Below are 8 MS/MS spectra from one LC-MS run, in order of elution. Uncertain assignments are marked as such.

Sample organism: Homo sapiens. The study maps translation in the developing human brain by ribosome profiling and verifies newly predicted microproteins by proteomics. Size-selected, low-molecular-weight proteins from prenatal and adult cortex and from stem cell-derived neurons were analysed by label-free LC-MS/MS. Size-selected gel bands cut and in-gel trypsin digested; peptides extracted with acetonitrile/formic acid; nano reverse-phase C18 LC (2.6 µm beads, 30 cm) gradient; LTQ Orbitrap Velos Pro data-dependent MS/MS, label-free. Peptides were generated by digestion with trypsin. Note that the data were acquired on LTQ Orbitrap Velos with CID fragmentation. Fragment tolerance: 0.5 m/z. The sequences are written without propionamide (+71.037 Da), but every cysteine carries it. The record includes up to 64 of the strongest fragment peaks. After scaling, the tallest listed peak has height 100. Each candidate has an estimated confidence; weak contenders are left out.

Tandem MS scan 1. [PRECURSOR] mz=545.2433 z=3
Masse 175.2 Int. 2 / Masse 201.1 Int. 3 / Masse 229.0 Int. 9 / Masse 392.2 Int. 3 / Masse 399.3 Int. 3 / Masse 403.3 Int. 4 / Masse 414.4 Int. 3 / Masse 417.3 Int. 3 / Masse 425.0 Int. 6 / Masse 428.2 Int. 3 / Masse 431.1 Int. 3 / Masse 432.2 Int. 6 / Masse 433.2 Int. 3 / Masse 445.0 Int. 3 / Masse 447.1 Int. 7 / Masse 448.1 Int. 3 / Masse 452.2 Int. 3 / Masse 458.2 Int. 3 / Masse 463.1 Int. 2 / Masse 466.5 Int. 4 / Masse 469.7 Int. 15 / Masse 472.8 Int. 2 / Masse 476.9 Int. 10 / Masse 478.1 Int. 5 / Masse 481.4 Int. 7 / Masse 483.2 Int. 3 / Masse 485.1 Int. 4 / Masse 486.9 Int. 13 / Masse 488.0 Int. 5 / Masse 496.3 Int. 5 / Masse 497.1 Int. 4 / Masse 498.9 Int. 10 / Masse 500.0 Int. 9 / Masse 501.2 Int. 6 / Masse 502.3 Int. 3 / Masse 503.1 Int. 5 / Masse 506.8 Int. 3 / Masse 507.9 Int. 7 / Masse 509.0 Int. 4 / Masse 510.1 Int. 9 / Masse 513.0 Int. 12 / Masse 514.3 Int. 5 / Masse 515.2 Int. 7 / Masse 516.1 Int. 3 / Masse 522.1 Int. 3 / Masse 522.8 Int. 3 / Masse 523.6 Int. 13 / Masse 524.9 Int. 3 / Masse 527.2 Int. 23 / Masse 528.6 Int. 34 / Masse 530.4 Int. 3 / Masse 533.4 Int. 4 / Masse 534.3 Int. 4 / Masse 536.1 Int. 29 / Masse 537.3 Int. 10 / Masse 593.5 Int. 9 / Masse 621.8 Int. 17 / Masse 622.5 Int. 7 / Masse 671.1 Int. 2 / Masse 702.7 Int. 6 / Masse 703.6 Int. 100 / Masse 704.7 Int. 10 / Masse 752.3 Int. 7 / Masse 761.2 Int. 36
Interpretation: IDYGEYM(ox)DKN(deam)NVR (prob. 55%); or IDYGEYM(ox)DKNN(deam)VR (prob. 40%)
The doubt is over which residue is modified.
Taxon: Homo sapiens
Fragment ions for the leading candidate: y1 at 175.2, a2 at 201.1, b2 at 229.0, b3 at 392.2, y8^2+ at 528.6, y9^2+ at 593.5, y10^2+ at 621.8, y11^2+ at 703.6, y12^2+ at 761.2

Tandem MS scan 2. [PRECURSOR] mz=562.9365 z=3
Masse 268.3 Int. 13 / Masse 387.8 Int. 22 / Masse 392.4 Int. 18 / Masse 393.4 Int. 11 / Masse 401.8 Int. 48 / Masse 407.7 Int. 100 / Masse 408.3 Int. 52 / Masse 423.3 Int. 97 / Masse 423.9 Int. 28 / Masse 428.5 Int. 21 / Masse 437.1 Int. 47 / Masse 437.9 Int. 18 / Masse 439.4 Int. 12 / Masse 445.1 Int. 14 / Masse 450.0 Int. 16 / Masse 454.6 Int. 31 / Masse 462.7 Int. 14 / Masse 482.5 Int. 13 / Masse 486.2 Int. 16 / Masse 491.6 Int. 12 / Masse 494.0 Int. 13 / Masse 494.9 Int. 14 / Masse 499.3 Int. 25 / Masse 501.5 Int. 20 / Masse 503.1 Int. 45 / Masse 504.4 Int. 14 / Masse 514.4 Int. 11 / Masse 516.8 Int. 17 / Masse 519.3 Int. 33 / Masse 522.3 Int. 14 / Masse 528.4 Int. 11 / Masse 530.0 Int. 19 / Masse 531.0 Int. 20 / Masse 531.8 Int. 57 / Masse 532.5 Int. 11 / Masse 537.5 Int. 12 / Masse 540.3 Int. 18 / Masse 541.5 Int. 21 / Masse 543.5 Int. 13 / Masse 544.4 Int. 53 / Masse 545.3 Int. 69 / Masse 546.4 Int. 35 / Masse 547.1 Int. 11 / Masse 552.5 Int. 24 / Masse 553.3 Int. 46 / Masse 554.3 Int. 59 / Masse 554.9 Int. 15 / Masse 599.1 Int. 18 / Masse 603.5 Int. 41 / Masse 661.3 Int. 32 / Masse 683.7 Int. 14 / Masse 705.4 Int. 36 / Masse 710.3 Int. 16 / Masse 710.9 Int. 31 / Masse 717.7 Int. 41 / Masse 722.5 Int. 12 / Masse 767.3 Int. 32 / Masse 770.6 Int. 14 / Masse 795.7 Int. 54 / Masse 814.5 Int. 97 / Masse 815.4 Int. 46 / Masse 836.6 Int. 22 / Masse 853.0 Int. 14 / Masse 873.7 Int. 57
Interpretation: PGLVDSNPAPPESQEK + a sodium ion in place of a proton (+21.982 Da) (site open) (prob. 90%)
Taxon: Homo sapiens
Fragment ions: b3 at 268.3, b8^2+ at 401.8, b9-H2O^2+ at 428.5, b5 at 504.4, b12^2+ at 599.1, y12^2+ at 661.3, b7 at 705.4, y6 at 717.7, y14^2+ at 767.3, y15^2+ at 795.7, y7 at 814.5, y7 M+1 at 815.4, b9 at 873.7

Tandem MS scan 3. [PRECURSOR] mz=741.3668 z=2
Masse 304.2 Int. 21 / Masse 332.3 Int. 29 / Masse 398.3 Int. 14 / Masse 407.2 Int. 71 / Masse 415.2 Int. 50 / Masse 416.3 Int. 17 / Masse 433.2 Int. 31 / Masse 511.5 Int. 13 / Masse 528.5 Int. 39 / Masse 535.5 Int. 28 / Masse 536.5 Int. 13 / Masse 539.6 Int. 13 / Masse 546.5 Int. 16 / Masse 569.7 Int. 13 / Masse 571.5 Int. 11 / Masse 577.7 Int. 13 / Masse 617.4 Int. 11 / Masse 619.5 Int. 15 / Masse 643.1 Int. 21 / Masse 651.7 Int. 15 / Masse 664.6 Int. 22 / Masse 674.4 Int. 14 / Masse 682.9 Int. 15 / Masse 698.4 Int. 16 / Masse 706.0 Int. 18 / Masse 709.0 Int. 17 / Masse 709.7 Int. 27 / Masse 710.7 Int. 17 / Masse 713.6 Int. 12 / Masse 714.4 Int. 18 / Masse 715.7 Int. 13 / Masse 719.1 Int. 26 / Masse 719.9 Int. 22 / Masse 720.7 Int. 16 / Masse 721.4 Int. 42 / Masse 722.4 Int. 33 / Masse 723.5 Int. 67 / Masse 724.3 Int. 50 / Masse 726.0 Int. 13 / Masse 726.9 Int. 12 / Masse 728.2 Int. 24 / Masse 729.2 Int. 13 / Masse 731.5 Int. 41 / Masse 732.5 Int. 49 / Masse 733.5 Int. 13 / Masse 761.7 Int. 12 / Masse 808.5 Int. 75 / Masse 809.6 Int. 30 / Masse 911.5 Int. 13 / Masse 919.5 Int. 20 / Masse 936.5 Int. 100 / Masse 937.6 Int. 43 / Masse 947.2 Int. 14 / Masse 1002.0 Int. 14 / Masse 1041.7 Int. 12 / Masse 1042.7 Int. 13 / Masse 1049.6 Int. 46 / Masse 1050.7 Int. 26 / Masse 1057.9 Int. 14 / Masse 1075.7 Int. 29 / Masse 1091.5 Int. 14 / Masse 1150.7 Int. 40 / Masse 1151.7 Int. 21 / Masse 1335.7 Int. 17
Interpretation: W(diox)LTIQSGEQPYK (prob. 90%)
Theoretical neutral mass: 1480.7198 Da
Intensity explained: 53%
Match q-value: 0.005
Taxon: Homo sapiens
Fragment ions: a2 at 304.2, b2 at 332.3, y3 at 407.2, b3-H2O at 415.2, b3-H2O M+1 at 416.3, b3 at 433.2, y4 at 535.5, y4 M+1 at 536.5, b4 at 546.5, y5 at 664.6, b5 at 674.4, y6 at 721.4, parent-H2O^2+ at 732.5, y7 at 808.5, y7 M+1 at 809.6, y8-NH3 or a8 at 919.5, y8 at 936.5, y8 M+1 at 937.6, y9 at 1049.6, y9 M+1 at 1050.7, b9 at 1075.7, y10 at 1150.7, y10 M+1 at 1151.7, b11 at 1335.7

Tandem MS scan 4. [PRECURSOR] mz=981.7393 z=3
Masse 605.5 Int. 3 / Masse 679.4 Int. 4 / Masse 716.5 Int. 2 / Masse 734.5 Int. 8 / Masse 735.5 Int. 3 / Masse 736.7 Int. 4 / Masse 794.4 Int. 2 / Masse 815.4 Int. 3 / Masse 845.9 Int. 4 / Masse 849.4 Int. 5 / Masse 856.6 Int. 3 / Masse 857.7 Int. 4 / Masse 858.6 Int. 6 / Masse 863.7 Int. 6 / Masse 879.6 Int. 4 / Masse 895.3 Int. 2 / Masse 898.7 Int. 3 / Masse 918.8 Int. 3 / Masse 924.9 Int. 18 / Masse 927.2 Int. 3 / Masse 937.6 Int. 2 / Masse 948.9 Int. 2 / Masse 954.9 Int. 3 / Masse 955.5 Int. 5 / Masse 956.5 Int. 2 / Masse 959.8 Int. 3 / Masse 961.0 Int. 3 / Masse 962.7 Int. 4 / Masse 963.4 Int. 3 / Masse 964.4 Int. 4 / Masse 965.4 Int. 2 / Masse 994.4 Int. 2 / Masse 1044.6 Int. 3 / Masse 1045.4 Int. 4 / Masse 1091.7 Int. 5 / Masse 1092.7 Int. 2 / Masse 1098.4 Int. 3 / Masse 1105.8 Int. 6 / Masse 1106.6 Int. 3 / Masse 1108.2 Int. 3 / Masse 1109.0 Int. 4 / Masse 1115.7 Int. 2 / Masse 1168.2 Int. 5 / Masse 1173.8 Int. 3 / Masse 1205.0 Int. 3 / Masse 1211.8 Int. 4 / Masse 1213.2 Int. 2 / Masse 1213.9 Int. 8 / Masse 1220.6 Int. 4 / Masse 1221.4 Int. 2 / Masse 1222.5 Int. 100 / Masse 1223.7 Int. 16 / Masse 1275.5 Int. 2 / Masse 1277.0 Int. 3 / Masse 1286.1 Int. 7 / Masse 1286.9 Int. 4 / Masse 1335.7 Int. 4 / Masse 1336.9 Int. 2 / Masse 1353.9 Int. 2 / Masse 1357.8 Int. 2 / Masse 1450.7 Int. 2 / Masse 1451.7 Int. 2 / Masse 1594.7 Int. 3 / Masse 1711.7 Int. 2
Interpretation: GDAEKPEEELEEDDDEELDETLSER with a sodium ion in place of a proton (+21.982 Da); the site is not settled (prob. 90%)
Taxon: Homo sapiens
Fragment ions: y5 at 605.5, y6-H2O at 716.5, y6 at 734.5, y6 M+1 at 735.5, y7 at 849.4, b8 at 856.6, y23^3+ at 924.9, y8 at 962.7, y17^2+ at 1044.6, y9 at 1091.7, y9 M+1 at 1092.7, b19^2+ at 1105.8, y19^2+ at 1173.8, y21^2+ at 1286.1, y11 at 1357.8

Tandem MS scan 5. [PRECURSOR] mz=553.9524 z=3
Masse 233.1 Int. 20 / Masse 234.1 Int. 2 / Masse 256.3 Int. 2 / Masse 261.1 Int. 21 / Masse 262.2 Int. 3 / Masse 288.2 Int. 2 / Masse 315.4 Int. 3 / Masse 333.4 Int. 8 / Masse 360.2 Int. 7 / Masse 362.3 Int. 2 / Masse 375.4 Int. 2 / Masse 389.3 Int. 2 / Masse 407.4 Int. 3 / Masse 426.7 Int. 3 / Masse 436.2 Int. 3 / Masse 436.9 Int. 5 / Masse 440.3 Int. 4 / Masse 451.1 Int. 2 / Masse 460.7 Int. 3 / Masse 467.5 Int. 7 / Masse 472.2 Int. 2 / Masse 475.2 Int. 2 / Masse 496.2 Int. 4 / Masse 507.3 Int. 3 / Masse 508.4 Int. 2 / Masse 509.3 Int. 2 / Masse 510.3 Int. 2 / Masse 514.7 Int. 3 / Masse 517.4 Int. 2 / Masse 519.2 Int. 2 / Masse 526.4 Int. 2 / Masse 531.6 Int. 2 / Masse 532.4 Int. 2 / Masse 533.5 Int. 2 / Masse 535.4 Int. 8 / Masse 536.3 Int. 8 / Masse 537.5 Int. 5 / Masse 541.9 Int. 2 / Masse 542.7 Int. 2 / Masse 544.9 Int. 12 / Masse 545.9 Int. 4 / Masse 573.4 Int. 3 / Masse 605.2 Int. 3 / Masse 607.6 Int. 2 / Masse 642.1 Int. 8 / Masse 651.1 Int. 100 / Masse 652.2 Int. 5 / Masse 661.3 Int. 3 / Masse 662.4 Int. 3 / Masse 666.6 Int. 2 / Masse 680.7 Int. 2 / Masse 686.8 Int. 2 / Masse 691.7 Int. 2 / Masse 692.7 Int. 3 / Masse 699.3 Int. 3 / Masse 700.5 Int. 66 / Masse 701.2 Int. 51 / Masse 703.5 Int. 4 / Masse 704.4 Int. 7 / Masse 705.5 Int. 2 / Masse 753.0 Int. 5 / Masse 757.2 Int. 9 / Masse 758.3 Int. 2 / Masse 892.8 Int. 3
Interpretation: FLVPDHVNM(diox)SELVK (prob. 80%)
Fragment ions: a2 at 233.1, b2 at 261.1, b3 at 360.2, y9^2+ at 544.9, y11^2+ or b11^2+ at 651.1, y12^2+ at 700.5, y13^2+ or b13^2+ at 757.2

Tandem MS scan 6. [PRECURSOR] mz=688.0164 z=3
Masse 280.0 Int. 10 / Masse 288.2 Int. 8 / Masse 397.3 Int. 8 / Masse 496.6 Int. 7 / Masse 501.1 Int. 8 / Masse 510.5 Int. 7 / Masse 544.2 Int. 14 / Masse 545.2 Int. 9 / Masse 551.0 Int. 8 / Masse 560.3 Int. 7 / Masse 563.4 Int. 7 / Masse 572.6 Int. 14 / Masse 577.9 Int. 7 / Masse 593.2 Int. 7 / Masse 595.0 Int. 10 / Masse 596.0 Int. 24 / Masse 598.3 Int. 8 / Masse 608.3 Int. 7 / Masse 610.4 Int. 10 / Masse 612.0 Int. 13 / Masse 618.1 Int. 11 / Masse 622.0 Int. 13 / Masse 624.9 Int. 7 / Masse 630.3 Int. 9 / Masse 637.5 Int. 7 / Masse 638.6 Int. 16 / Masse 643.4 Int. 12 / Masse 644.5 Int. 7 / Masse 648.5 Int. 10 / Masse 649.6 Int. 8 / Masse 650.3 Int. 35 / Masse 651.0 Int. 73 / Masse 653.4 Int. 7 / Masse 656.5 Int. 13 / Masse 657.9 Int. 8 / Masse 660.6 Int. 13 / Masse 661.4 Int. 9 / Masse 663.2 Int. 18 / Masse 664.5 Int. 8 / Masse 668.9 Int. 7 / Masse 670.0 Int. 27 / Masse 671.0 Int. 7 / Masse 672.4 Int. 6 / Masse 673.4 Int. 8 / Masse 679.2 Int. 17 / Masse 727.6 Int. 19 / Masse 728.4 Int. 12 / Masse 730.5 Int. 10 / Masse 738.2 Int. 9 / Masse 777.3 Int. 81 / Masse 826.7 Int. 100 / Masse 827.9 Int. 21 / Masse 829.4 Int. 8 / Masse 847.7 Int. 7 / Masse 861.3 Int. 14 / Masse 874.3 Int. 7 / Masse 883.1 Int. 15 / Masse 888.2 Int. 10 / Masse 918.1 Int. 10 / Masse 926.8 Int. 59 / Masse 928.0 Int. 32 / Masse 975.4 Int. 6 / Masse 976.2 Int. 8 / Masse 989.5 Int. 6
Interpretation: LPSIVVEPTEGEVESGELR + a sodium ion in place of a proton (+21.982 Da) (site open) (prob. 90%)
Taxon: Homo sapiens
Fragment ions: y2 at 288.2, b5 at 510.5, b10^2+ or y5-NH3 at 544.2, b12^2+ at 637.5, y12^2+ at 663.2, y6-H2O at 672.4, y13^2+ at 727.6, y14^2+ at 777.3, y15^2+ at 826.7, y16^2+ at 883.1, b17^2+ at 888.2, y17^2+ at 926.8, y9 at 975.4

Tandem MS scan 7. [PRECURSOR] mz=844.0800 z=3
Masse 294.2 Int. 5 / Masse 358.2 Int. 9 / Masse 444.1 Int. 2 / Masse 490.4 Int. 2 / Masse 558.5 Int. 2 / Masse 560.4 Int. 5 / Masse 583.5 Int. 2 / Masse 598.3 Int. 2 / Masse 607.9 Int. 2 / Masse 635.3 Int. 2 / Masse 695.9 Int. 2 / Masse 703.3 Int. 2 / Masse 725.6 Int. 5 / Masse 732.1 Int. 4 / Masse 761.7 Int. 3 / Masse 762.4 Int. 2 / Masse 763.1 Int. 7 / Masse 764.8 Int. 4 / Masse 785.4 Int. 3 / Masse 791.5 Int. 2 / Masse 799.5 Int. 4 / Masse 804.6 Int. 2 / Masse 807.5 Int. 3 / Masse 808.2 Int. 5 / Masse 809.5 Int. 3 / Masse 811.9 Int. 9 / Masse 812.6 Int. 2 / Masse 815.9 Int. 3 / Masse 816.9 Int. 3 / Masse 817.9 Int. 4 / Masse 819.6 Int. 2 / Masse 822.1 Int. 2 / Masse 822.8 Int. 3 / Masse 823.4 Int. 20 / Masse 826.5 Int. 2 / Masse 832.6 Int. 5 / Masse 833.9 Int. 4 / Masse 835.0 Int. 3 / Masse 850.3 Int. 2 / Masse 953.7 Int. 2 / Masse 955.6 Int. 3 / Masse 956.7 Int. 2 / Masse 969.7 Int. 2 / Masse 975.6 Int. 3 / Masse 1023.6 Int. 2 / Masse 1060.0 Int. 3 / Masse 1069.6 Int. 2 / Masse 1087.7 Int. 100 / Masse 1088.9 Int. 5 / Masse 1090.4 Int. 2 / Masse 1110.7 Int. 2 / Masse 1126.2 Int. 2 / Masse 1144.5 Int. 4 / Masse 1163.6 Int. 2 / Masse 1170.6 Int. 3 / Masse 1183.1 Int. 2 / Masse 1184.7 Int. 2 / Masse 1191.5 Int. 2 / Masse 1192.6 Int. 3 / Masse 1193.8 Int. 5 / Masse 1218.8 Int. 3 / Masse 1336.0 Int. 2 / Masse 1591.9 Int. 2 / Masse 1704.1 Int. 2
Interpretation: M(ox)PIPELDLSELEGLGLSDTATYK, carrying a sodium ion in place of a proton (+21.982 Da) at an undetermined site (prob. 40%)
Fragment ions: b3 at 358.2, y5 at 583.5, b13^2+ at 732.1, y7 at 785.4, b15^2+ at 816.9, y9 at 955.6, y9 M+1 at 956.7, b10 at 1163.6

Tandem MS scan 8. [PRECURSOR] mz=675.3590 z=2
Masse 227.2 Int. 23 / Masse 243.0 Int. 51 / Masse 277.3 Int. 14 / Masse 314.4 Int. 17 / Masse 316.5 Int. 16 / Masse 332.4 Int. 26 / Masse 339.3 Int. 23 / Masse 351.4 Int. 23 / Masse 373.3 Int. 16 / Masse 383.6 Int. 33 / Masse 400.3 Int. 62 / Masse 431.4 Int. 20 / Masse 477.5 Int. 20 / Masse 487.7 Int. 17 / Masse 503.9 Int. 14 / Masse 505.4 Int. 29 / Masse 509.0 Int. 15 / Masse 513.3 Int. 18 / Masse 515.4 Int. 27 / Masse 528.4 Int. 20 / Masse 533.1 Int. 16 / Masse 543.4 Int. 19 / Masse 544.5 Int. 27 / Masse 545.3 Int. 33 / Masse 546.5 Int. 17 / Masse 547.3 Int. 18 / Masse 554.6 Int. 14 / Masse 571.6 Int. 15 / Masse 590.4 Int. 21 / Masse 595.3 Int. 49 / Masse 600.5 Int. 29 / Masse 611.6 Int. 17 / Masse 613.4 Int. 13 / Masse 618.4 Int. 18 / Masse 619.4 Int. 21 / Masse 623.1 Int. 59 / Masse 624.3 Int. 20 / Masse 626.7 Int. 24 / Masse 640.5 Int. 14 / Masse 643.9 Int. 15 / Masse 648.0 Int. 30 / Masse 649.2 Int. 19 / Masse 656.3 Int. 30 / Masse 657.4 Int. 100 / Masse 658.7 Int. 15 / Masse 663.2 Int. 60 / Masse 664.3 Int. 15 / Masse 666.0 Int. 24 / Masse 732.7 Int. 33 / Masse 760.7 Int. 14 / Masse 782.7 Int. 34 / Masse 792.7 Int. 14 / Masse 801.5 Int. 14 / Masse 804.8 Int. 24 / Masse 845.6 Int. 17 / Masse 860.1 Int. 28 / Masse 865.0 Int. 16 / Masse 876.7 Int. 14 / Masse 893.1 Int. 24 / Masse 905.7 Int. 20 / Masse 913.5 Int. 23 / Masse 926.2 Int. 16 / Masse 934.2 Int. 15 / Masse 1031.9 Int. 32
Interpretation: FALITWIGENVS (prob. 98%)
Theoretical neutral mass: 1348.7027 Da
Intensity explained: 16%
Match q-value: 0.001
Taxon: Homo sapiens
Peptide ends: one end was not made by the enzyme
Fragment ions: b3-H2O at 314.4, b3 at 332.4, y4-NH3 at 431.4, y5 at 505.4, y6-H2O at 600.5, y6 at 618.4, b6 at 732.7, y7 at 804.8, y8 at 905.7, b9 at 1031.9